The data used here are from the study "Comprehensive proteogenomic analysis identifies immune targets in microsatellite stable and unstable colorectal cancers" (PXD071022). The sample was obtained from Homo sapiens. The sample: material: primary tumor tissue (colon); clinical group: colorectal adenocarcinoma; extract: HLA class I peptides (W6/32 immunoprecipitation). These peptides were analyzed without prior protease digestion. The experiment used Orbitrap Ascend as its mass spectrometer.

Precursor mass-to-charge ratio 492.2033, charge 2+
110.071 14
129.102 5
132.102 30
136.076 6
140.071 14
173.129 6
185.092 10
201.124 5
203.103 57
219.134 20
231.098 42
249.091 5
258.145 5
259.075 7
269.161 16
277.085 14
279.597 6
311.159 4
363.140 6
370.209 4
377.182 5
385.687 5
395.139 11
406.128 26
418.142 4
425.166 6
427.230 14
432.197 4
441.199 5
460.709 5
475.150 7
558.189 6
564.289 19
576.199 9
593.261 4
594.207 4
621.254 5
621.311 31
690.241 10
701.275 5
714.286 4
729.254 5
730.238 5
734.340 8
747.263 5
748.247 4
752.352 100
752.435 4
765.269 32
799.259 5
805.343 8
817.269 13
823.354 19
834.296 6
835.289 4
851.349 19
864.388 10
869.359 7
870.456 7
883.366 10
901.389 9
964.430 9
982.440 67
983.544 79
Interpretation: M(ox)EESTNGSL (99%)
Mass error: +0.7 ppm
Backbone bonds with an ion: 5 of 8
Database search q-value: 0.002
Protein: Signal transducer and activator of transcription 1-alpha/beta (STAT1, P42224)
Location: 392-400
Species: Homo sapiens
Precursor neutral mass: 982.392 Da
Residues whose order the peaks leave open: M1-E2, S4-T5, N6-G7
Annotated peaks: 132.102: y_1 | 201.124: y_2-H2O | 219.134: y_2 | 249.091: a_2 | 258.145: y_3-H2O | 259.075: b_2-H2O | 277.085: b_2 | 406.128: b_3 | 475.150: b_4-H2O | 576.199: b_5-H2O | 594.207: b_5 | 690.241: b_6-H2O | 701.275: b_7-CH4SO | 747.263: b_7-H2O | 748.247: b_7-NH3 | 765.269: b_7 | 834.296: b_8-H2O
Apparently also in the isolation window: TEMGHGTHL [z=2] - 231.098: b_2 | 269.161: y_2 | 370.209: y_3 | 427.230: y_4 | 564.289: y_5 | 621.311: y_6 | 714.286: b_7 | 752.352: y_7 | 851.349: b_8